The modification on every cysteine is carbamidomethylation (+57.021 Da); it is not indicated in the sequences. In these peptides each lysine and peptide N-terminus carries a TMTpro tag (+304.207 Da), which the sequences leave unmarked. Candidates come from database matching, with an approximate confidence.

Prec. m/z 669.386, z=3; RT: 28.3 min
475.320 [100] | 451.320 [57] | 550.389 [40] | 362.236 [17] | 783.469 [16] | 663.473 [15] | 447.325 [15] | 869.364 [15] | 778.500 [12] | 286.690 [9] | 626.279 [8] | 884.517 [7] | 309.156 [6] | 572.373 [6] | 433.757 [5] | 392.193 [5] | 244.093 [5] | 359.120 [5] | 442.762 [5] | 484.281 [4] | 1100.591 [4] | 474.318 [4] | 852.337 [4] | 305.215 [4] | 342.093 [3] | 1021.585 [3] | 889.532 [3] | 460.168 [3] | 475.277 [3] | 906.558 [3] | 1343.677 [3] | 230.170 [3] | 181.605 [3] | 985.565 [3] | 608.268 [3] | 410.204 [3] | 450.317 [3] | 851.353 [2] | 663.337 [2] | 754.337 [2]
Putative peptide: GLPPNTTDQDLVK (confident, 99%)
Elemental formula: C76[13C]14H150N18[15N]4O28
Calculated mass: 2005.1341 Da
Matched intensity: 82%
Bond coverage: 11 of 12
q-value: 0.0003
Source protein: RNA-binding motif, single-stranded-interacting protein 1 (Rbms1, Q91W59)
Location: 68-80
Neutral mass: 2005.136 Da
What each peak is:
y1	451.320
y2	550.389
y3	663.473
y4	778.500
y5	906.558
y6	1021.585
b1	362.236
b2	475.320
b3	572.373
b5	783.469
b6	884.517
b7	985.565
b8	1100.591
b10	1343.677
y5-NH3	889.532
a2	447.325
internal DQ	244.093
internal PPN	309.156
internal DQD	359.120
internal PPNT	410.204
internal TDQD	460.168
internal PPNTTD	626.279
intact tag	305.215

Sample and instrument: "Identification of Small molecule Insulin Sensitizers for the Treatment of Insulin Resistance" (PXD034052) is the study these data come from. The biological source of the sample is Mus musculus. The sample: multiplex: pooled TMTpro-16plex channels of mixed experimental conditions. Cleaved with trypsin. The mass spectrometer used was Orbitrap Eclipse, with HCD as the fragmentation method.